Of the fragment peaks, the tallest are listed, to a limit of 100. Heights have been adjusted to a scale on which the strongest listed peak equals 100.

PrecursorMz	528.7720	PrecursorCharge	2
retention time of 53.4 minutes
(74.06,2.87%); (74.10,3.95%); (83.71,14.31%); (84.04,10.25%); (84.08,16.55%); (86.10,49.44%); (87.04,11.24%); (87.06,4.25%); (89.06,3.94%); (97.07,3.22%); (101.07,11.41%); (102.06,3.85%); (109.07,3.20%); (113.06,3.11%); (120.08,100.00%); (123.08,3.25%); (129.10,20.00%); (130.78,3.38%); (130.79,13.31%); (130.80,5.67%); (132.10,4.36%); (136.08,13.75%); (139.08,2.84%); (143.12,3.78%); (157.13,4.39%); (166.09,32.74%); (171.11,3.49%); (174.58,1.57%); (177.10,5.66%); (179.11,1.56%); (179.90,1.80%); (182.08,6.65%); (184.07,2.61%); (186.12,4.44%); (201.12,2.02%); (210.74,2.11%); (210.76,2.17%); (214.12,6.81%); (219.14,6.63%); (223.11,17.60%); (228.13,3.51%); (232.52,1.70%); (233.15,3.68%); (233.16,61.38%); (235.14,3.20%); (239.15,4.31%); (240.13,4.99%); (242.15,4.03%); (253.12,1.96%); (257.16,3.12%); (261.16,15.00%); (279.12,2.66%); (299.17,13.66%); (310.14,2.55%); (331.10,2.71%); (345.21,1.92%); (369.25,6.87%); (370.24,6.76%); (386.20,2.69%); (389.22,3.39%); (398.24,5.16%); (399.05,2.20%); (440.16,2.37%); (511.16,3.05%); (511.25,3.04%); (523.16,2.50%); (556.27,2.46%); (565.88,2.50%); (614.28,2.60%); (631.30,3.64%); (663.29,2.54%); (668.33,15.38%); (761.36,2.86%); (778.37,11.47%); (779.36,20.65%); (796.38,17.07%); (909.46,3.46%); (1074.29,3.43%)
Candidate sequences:
1. FLQKETSGF [0.99]
Precursor mass error: +0.6 ppm
Matched intensity: 61%
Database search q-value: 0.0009
Organism: Homo sapiens
Measured neutral mass: 1055.529 Da
Explained peaks:
imm T: 74.06
imm E-H2O: 84.04
imm K-NH3: 84.08
imm L/I: 86.10
imm Q: 101.07
imm E: 102.06
imm F: 120.08
y1: 166.09
y2: 223.11
a2: 233.16
internal LQ: 242.15
internal QK: 257.16
b2: 261.16
y3: 310.14
internal LQK: 370.24
internal QKE: 386.20
b3: 389.22
y6: 668.33
y7-H2O: 778.37
y7-NH3: 779.36
y7: 796.38
y8: 909.46

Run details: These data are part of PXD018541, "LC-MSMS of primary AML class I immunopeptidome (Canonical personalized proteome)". The specimen is from Homo sapiens. Sample conditions: material: leukemic blasts; clinical group: acute myeloid leukemia; extract: MHC class I peptides. These peptides were analyzed without prior protease digestion. Note that the instrument was Q Exactive HF.